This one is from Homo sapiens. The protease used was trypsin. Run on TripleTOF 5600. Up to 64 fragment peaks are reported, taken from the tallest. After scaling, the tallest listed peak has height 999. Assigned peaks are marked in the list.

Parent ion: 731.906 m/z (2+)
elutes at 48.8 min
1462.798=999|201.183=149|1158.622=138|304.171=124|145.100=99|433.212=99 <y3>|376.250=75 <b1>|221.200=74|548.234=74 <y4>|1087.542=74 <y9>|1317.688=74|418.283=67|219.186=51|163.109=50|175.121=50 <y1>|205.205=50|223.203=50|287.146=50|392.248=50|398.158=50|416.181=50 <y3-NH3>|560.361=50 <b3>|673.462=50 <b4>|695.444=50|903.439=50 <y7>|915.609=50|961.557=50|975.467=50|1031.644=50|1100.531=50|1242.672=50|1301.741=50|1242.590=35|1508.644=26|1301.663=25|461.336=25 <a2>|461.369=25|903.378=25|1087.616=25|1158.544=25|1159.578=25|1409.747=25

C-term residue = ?
It is arginine (R).

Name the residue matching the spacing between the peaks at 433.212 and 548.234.
That is a gap of 115.022, so it matches aspartate (D) (residue mass 115.027).

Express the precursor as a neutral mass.
1461.797 Da = 2 × (m/z − 1.00728).

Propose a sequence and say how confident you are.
{"[iTRAQ8plex]-ALALLEDEER": 0.99}

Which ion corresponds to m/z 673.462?
Identity of m/z 673.462: b4 - the first 4 residues (ALAL), charge 1+.

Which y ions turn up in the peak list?
y1, y3, y4, y7 and y9.

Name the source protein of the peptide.
Extended synaptotagmin-2 (ESYT2, A0FGR8), residues 163 to 172.

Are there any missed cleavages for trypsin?
No missed cleavages.